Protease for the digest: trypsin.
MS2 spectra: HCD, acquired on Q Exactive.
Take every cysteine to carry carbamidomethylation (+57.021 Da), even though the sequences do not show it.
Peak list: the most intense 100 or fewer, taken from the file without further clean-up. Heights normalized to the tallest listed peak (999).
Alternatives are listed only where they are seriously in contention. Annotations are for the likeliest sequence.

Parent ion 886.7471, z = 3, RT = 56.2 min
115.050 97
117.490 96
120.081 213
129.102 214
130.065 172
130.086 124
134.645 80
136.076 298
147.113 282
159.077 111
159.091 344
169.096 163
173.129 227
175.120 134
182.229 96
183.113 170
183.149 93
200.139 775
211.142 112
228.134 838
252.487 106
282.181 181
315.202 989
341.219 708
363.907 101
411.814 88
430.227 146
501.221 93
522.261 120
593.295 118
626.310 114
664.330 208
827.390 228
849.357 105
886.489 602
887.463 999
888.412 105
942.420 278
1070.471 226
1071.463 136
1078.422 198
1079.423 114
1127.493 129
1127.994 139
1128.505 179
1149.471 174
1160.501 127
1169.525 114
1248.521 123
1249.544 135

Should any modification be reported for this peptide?
Yes, as follows: oxidation on M7.

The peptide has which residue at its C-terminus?
K (lysine).

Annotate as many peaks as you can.
| m/z | ion |
|---|---|
| 129.102 | y1-H2O |
| 130.086 | y1-NH3 |
| 136.076 | imm Y |
| 147.113 | y1 |
| 159.091 | imm W |
| 169.096 | PA internal |
| 183.149 | IP-CO internal |
| 200.139 | a2 |
| 211.142 | IP internal |
| 228.134 | b2 |
| 315.202 | y3 |
| 341.219 | b3 |
| 430.227 | y4 |
| 593.295 | y5 |
| 664.330 | y6 |
| 827.390 | y7 |
| 942.420 | y8 |
| 1070.471 | y9 |
| 1169.525 | y10 |

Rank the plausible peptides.
NLIPPTM[+15.9949]WGYNDAVQDYAYDPAK
Conf.: near certain

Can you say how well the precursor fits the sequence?
Error in ppm: +3.3 (calculated m/z 886.7442).

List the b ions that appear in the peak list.
b2 and b3.